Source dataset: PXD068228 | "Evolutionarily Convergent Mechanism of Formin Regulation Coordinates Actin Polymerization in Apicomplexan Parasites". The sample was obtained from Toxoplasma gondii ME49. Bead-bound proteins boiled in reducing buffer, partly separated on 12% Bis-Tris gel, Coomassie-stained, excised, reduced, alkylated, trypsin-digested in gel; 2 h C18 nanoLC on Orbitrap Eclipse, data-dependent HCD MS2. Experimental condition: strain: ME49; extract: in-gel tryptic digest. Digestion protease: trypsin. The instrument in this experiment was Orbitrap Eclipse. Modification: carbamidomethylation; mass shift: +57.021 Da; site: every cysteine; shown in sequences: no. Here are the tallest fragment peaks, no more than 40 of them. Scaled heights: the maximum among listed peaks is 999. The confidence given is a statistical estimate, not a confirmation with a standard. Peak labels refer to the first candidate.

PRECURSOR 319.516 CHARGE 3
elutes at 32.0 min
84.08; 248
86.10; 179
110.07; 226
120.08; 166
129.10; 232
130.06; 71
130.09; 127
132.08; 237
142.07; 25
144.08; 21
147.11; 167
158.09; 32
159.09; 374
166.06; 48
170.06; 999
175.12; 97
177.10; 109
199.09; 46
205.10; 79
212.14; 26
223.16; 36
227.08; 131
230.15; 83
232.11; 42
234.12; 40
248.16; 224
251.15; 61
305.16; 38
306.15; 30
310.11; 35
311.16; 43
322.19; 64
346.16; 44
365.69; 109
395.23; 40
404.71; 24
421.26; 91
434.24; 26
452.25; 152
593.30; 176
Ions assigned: 175.12 y1 +R, 322.19 y2 +F, 593.30 y5 +GDV, 365.69 y6^2 +H, 421.26 b4, 158.09 y1-NH3, 305.16 y2-NH3, 310.11 internal HGD, 86.10 immonium L/I, 110.07 immonium H, 120.08 immonium F
Candidates, best first:
* LLHGDVFR (99%)
Chemical formula: C44H69N13O11; Calculated monoisotopic mass: 955.5240 Da; Protein match: Transmembrane 9 superfamily member (TGME49_290940, S8GHX4)